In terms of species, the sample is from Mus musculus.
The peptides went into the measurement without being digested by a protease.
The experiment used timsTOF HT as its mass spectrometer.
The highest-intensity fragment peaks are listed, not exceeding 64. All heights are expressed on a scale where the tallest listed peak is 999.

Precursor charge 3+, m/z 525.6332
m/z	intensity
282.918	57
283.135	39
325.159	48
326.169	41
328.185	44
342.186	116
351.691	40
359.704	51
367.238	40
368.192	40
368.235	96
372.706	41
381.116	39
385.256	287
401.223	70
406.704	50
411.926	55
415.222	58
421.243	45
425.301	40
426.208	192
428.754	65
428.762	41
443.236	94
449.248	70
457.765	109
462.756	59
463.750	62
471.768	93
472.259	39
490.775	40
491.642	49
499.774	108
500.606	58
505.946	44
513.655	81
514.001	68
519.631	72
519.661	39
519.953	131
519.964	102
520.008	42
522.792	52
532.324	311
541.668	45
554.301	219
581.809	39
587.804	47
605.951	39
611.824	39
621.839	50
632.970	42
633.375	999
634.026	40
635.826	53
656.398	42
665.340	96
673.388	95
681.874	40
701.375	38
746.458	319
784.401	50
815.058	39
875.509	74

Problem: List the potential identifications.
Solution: RPGDKFQLTFPLR
Certainty: 99%

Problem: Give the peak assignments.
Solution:
385.256,y3
532.324,y4
633.375,y5
746.458,y6
426.208,b4
554.301,b5
701.375,b6
415.222,b7++
471.768,b8++
368.235,y3-NH3
428.754,y7-H2O++
342.186,b6-H2O++
406.704,b7-NH3++
462.756,b8-H2O++
635.826,b11-NH3++
519.631,precursor-H2O+++
519.953,precursor-NH3+++
519.964,precursor-H2O+++ iso1

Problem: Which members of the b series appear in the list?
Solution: b4, b5, b6, b7 and b8.

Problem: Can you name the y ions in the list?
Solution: y3, y4, y5 and y6.

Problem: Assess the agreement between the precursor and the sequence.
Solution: Since the calculated m/z is 525.6316, the error works out to +3.1 ppm.

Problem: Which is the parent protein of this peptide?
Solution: Neuronal pentraxin-1 (Nptx1, Q62443), residues 223 to 235.